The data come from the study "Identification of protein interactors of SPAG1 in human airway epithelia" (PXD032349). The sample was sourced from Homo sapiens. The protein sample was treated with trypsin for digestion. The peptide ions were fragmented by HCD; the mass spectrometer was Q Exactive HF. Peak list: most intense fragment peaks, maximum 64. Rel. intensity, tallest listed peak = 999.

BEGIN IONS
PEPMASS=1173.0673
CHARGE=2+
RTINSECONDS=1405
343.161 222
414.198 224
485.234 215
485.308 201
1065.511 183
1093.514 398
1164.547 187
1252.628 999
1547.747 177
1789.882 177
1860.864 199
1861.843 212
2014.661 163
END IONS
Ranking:
* (ac)-ASAAAAAGGGATGHPGGGQGAENPAGLK - tentative
Fragment ions: 343.161 b4 | 414.198 b5 | 485.234 b6 | 485.308 y5 | 1065.511 a14 | 1093.514 b14 | 1164.547 precursor-NH3^2 | 1252.628 y14 | 1547.747 y17 | 1789.882 y21 | 1860.864 y22